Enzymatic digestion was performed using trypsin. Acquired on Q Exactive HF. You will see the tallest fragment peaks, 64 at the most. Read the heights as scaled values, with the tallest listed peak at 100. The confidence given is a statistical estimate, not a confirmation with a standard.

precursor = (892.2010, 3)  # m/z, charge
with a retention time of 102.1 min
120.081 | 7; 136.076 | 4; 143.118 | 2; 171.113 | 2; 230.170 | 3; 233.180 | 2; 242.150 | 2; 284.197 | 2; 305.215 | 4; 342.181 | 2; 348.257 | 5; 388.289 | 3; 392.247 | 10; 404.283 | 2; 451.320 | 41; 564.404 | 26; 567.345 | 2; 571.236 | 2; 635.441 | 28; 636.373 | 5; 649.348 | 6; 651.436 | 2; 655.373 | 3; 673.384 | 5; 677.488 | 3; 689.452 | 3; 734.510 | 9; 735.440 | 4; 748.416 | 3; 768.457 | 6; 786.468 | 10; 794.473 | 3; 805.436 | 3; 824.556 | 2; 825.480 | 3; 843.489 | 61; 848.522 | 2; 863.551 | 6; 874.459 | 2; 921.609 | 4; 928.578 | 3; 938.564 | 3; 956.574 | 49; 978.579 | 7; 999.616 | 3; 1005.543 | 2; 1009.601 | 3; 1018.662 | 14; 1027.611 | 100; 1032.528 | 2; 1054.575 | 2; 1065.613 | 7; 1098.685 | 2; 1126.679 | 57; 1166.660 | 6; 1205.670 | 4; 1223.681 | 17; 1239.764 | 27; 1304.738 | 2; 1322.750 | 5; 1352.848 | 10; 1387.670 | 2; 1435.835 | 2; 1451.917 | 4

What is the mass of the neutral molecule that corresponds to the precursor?
With 1.00728 as the proton mass, (m/z − 1.00728) × 3 = 2673.581 Da.

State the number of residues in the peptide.
21 residues in total.

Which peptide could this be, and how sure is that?
#1 [TMTpro]-SPPSIGIAVILVGTSDEVAIK[TMTpro], 99%

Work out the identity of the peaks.
y1: 451.320
y2: 564.404
y3: 635.441
y4: 734.510
y5: 863.551
y6: 978.579
y7: 1065.613
y8: 1166.660
y9: 1223.681
y10: 1322.750
y11: 1435.835
b1: 392.247
b4: 673.384
b5: 786.468
b6: 843.489
b7: 956.574
b8: 1027.611
b9: 1126.679
b10: 1239.764
b11: 1352.848
b12: 1451.917
y9-H2O: 1205.670
y10-H2O: 1304.738
b4-H2O: 655.373
b5-H2O: 768.457
b6-H2O: 825.480
b7-H2O: 938.564
b8-H2O: 1009.601
a7: 928.578
a8: 999.616
a9: 1098.685
internal IG-CO: 143.118
internal IG: 171.113
internal GIA: 242.150
internal IGI: 284.197
tag ion: 305.215